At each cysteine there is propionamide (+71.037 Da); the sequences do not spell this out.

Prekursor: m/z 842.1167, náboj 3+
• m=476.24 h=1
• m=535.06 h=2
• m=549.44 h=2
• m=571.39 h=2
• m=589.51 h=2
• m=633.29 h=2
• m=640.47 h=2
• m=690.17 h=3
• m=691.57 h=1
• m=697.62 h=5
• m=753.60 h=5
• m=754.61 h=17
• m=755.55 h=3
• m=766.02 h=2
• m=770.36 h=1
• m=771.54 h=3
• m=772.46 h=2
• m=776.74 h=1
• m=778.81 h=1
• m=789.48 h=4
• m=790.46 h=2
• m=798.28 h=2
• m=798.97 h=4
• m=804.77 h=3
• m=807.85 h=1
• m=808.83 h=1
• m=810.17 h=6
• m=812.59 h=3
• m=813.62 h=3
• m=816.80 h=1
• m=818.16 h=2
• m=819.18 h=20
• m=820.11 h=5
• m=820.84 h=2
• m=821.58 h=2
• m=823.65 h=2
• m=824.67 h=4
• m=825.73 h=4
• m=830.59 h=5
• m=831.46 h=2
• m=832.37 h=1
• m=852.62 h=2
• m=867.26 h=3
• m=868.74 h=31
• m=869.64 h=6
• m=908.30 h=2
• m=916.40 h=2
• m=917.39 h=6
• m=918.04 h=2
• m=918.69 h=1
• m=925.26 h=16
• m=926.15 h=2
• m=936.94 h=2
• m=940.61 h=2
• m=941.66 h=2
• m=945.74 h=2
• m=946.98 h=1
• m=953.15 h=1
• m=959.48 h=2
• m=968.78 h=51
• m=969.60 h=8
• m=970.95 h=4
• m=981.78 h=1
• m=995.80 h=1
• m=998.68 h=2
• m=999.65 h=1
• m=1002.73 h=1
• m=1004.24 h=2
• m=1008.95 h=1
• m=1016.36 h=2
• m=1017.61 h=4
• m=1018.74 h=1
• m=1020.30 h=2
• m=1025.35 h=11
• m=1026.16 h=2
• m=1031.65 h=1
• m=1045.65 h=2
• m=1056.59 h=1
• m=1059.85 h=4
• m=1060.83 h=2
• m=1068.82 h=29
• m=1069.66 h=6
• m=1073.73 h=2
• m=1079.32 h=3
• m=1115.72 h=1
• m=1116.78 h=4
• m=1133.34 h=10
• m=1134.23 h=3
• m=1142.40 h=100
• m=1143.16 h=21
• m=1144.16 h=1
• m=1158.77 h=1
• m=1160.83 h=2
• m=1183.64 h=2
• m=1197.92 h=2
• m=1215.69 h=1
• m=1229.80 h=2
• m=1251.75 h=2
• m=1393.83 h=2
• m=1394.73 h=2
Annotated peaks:
1183.64 → y11
1393.83 → y13
697.62 → y13++
754.61 → y14++
819.18 → y15++
868.74 → y16++
925.26 → y17++
968.78 → y18++
1025.35 → y19++
1142.40 → y21++
589.51 → b5
789.48 → b7
1017.61 → b9
1133.34 → y21-H2O++
571.39 → b5-H2O
771.54 → b7-H2O
1068.82 → y10 or y20++
790.46 → b7 M+1
1018.74 → b9 M+1
1394.73 → y13 M+1
Top candidate: IQFSLSIVENPIDGADSVELLHK (confidence 0.99)
Modifications: none | Precursor mass error: +2.5 ppm | Share of listed intensity explained: 60% | Bond coverage: 9 of 22 | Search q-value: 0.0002 | Precursor neutral mass: 2523.328 Da

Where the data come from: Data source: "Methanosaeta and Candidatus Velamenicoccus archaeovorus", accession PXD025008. Conditions of this sample: run type: fraction series; organism: Methanosaeta and Candidatus Velamenicoccus archaeovorus (enrichment culture); material: cells; medium: methanogenic medium with limonene as carbon source; extract: 10 000 S pellet (10kS cells); fraction: gel slice 02. Enzyme: trypsin. Mass spectrometer LTQ Orbitrap Velos, fragmentation CID. Fragment m/z values are accurate only to about 0.5.